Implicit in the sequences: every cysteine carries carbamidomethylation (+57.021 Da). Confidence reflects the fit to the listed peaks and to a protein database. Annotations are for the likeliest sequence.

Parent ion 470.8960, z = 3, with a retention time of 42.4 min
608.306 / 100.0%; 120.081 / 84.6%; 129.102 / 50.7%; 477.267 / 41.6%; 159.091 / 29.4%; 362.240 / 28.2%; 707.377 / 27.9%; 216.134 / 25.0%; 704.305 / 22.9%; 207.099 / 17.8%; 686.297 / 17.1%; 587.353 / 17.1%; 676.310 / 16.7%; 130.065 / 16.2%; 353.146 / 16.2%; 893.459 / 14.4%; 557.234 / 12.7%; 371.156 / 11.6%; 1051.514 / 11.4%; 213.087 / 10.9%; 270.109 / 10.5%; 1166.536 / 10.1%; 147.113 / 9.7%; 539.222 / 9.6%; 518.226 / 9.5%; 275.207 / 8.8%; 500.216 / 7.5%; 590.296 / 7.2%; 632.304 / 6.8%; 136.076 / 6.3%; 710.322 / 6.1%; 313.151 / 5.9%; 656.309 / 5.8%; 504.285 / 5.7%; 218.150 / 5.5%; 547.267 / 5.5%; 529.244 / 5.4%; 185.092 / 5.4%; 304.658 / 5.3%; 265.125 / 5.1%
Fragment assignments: y1 at 147.113, y2 at 275.207, y3 at 362.240, y4 at 477.267, y5 at 608.306, y5++ at 304.658, y6 at 707.377, y7 at 893.459, y9 at 1051.514, y10 at 1166.536, y11++ at 632.304, b5 at 518.226, b6 at 704.305, y1-H2O at 129.102, y5-H2O at 590.296, b5-H2O at 500.216, b6-H2O at 686.297, a6 at 676.310, int. PD-CO at 185.092, int. PD at 213.087, int. SK at 216.134, int. PDG at 270.109, int. PDGT at 371.156, int. PDGTW at 557.234, int. PDGTWV at 656.309, imm F at 120.081, imm W at 159.091
What it could be:
* FPDGTWVMDSKK, probability 99%
Modifications: none; Theoretical neutral mass: 1409.6649 Da; Share of listed intensity explained: 83%; Bonds covered: 10 of 11; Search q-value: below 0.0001; Protein's organism: Sordaria macrospora; Neutral mass: 1409.666 Da; Residues whose order the peaks leave open: G4-T5

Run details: Sample organism: Sordaria macrospora. Experimental condition: strain: R19027 (wild type); genotype: wild type; genome: PRJNA391581; material: mycelium; time: 7 days; medium: BMM liquid medium; method: trypsin digestion, pH 8. Peptides were produced with trypsin as the protease.